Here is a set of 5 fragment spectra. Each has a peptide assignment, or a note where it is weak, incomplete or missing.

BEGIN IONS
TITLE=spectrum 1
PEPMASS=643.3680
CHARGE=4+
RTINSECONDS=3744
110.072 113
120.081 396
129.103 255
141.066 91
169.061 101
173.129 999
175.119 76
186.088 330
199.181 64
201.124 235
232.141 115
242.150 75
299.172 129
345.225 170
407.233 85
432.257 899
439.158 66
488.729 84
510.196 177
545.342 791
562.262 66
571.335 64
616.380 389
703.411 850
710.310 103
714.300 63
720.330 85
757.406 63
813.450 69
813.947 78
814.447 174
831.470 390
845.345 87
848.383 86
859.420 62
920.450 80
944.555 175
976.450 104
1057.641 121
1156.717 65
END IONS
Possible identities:
1) ANLMHM(+15.99)MKLSIKVLLQSALSLGR (tentative)
2) ANLM(+15.99)HMMKLSIKVLLQSALSLGR (speculative)
3) ANLMHMM(+15.99)KLSIKVLLQSALSLGR (speculative)
These differ only in where the modification sits.
Source protein: RUN and FYVE domain-containing protein 1 (RUFY1, Q96T51) | Location: 114-136 | Measured neutral mass: 2569.443 Da
Peaks accounted for under the best match: 110.072 -> imm(H), 169.061 -> b2-NH3, 173.129 -> int LS-CO, 175.119 -> y1, 186.088 -> b2, 201.124 -> int LS, 232.141 -> y2, 242.150 -> int LQ, 299.172 -> b3, 345.225 -> y3, 407.233 -> y8-H2O^2, 432.257 -> y4, 545.342 -> y5, 616.380 -> y6, 703.411 -> y7, 757.406 -> b13^2, 813.947 -> b14^2, 814.447 -> y8-NH3, 831.470 -> y8, 845.345 -> b7, 944.555 -> y9, 1057.641 -> y10, 1156.717 -> y11

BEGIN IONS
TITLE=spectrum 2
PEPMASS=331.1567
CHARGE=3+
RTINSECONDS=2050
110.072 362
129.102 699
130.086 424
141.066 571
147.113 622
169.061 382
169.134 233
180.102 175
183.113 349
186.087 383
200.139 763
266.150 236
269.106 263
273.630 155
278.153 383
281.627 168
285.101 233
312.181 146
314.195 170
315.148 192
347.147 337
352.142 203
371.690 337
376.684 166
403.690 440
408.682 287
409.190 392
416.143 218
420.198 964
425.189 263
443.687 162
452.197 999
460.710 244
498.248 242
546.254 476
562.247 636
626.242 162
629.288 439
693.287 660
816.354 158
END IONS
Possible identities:
1) ANLMHM(+15.99)MK (fair)
2) ANLM(+15.99)HMMK (speculative)
3) ANLMHMM(+15.99)K (speculative)
These differ only in where the modification sits.
Source protein: RUN and FYVE domain-containing protein 1 (RUFY1, Q96T51) | Location: 114-121 | Measured neutral mass: 990.448 Da
Peaks accounted for under the best match: 110.072 -> imm(H), 129.102 -> y1-H2O, 130.086 -> y1-NH3, 147.113 -> y1, 169.061 -> b2-NH3, 186.087 -> b2, 269.106 -> int MH, 278.153 -> y2, 281.627 -> y4^2, 285.101 -> int HM(+15.99), 315.148 -> y5-CH4SO^2, 347.147 -> y5^2, 371.690 -> y6-CH4SO^2, 403.690 -> y6^2, 416.143 -> int MHM(+15.99), 425.189 -> y3, 452.197 -> y7-NH3^2, 460.710 -> y7^2, 498.248 -> y4-CH4SO, 562.247 -> y4, 629.288 -> y5-CH4SO, 693.287 -> y5

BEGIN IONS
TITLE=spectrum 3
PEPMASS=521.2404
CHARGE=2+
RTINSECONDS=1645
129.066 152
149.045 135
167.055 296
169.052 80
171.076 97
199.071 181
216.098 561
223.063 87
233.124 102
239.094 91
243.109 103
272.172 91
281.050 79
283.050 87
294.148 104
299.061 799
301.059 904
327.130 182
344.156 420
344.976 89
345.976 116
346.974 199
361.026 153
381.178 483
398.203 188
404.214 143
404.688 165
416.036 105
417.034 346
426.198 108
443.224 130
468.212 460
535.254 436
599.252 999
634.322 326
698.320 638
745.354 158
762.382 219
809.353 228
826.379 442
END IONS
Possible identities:
1) TNQVMSSM(+15.99)K (firm)
Cleavages seen: 6 of 8 | Source protein: RUN and FYVE domain-containing protein 1 (RUFY1, Q96T51) | Location: 491-499 | Measured neutral mass: 1040.466 Da | Residues whose order the peaks leave open: T1-N2, M8-K9
Peaks accounted for: 199.071 -> b2-NH3, 216.098 -> b2, 243.109 -> int NQ, 294.148 -> y2, 327.130 -> b3-NH3, 344.156 -> b3, 381.178 -> y3, 404.214 -> y4-CH4SO, 404.688 -> y7-H2O^2, 426.198 -> b4-NH3, 443.224 -> b4, 468.212 -> y4, 535.254 -> y5-CH4SO, 599.252 -> y5, 634.322 -> y6-CH4SO, 698.320 -> y6, 762.382 -> y7-CH4SO, 809.353 -> y7-NH3, 826.379 -> y7

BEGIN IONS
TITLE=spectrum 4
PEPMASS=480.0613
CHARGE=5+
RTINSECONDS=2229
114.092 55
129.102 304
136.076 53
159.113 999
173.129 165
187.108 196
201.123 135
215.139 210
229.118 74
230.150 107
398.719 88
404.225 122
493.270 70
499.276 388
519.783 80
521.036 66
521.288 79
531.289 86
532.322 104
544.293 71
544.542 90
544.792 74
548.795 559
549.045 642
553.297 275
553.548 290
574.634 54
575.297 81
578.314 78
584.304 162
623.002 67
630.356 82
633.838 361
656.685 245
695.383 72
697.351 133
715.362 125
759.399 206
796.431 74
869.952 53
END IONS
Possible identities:
1) SVEITKQDTKVELETYKQTR (firm)
Cleavages seen: 12 of 19 | Source protein: RUN and FYVE domain-containing protein 1 (RUFY1, Q96T51) | Location: 374-393 | Measured neutral mass: 2395.270 Da | Residues whose order the peaks leave open: S1-V2, E3-I4, Q7-D8, T9-K10, L13-E14, Q18-R20
Peaks accounted for: 136.076 -> imm(Y), 159.113 -> a2, 187.108 -> b2, 201.123 -> int VE-CO, 215.139 -> int IT, 229.118 -> int VE, 230.150 -> int TK, 398.719 -> y6^2, 404.225 -> y3, 499.276 -> y12^3, 519.783 -> y8^2, 532.322 -> y4, 575.297 -> y9-H2O^2, 584.304 -> y9^2, 623.002 -> y15^3, 633.838 -> y10^2, 656.685 -> y16^3, 695.383 -> y5, 796.431 -> y6, 869.952 -> y14^2

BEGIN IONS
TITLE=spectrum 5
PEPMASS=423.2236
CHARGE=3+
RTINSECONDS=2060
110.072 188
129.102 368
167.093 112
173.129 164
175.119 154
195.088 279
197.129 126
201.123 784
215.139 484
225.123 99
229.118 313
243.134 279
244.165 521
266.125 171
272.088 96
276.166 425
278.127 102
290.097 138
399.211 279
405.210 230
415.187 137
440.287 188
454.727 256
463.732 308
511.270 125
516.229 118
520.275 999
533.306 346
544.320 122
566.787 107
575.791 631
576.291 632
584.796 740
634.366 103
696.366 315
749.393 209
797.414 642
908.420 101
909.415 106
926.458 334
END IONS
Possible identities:
1) VELETYKQ(+0.98)TR (firm)
Cleavages seen: 9 of 9 | Source protein: RUN and FYVE domain-containing protein 1 (RUFY1, Q96T51) | Location: 384-393 | Measured neutral mass: 1266.649 Da | Residues whose order the peaks leave open: none
Peaks accounted for: 175.119 -> y1, 201.123 -> a2, 215.139 -> int EL-CO, 225.123 -> int EL-H2O, 229.118 -> b2, 243.134 -> int EL, 276.166 -> y2, 399.211 -> y6^2, 405.210 -> y3, 454.727 -> y7-H2O^2, 463.732 -> y7^2, 511.270 -> y8-H2O^2, 520.275 -> y8^2, 533.306 -> y4, 575.791 -> y9-H2O^2, 576.291 -> y9-H2O^2 iso1, 584.796 -> y9^2, 696.366 -> y5, 797.414 -> y6, 926.458 -> y7

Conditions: This sample is of Homo sapiens origin. Enzyme used for proteolysis: trypsin. Ions fragmented via HCD.